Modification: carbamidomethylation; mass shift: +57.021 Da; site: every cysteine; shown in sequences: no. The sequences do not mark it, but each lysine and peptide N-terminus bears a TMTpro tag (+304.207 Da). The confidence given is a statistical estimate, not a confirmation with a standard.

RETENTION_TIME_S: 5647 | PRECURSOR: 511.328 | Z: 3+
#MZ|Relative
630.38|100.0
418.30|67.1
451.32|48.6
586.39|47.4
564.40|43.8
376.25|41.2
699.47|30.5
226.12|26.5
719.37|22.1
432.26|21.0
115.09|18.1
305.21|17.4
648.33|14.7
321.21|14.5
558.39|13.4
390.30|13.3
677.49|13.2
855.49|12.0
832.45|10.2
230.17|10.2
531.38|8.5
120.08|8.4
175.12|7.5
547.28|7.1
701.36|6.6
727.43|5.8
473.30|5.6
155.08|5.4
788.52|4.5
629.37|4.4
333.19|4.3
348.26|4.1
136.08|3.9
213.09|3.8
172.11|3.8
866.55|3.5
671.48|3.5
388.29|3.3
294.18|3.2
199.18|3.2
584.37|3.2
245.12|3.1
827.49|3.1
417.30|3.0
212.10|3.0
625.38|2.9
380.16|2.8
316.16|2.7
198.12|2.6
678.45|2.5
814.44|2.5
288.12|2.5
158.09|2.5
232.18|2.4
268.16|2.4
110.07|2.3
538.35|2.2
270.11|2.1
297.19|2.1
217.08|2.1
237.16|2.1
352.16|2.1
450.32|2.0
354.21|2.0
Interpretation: LPDPQILK [99%]
PTMs: only the fixed ones
Formula: C59[13C]14H124N12[15N]4O18
Theoretical neutral mass: 1530.9631 Da
Cleavages seen: 6 of 7
Species: Mus musculus
Precursor neutral mass: 1530.962 Da
Peak identities: {"451.32": "y1", "564.40": "y2", "677.49": "y3", "418.30": "b1", "630.38": "b3", "727.43": "b4", "855.49": "b5", "788.52": "y4-NH3", "390.30": "a1", "827.49": "a5", "198.12": "int PQ-CO", "213.09": "int PD", "226.12": "int PQ", "305.21": "whole tag"}

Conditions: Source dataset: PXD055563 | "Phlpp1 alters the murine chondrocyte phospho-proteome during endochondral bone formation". The sample originates from Mus musculus. Recorded for this sample: material: chondrocytes; extract: total protein (unenriched); fraction: 01. The proteins underwent trypsin digestion. Mass spectrometer used: Orbitrap Fusion Lumos.